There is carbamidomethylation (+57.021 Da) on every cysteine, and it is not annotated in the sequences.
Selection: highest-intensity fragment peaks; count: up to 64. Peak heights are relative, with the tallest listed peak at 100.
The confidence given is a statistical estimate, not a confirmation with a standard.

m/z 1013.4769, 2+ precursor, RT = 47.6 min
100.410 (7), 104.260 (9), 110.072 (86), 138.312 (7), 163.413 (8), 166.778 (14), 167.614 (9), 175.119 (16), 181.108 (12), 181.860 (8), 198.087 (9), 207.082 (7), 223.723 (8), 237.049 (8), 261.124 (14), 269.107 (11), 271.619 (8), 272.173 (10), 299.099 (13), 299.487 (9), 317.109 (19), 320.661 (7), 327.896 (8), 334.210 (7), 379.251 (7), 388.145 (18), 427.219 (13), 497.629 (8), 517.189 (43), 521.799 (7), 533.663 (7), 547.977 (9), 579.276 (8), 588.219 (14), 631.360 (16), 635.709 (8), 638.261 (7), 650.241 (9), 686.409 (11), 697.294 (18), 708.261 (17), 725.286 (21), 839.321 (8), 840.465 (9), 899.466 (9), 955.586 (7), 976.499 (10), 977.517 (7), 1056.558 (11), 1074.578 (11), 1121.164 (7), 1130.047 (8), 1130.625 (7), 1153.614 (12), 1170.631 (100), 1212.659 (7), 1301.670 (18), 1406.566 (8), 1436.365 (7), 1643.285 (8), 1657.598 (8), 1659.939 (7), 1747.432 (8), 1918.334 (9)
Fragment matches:
y1 +R	175.119
y2 +P	272.173
y5 +PYV	631.360
y10	1170.631
y11 +M	1301.670
b3 +(carb)-GSE	317.109
b4 +A	388.145
b5 +E	517.189
b6 +A	588.219
b7 +H	725.286
y9-NH3	1056.558
y10-NH3	1153.614
b3-H2O	299.099
a7	697.294
int(PY)	261.124
int(HM)	269.107
imm H	110.072
Putative IDs: {"(carb)-GSEAEAHMPPPFTPYVPR": 0.99}
Modified residues: carbamylation on the N-terminus | Monoisotopic mass: 2024.9414 Da | Matched intensity: 52% | Cleavages seen: 9 of 17 | Protein match: Mechanosensitive cation channel TMEM63A (TMEM63A, O94886) | Position in protein: 738-755 | Residues whose order the peaks leave open: G1-E3, P9-T13, P14-V16

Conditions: The sample derives from Homo sapiens. Digestion: trypsin. Precursors were fragmented using HCD.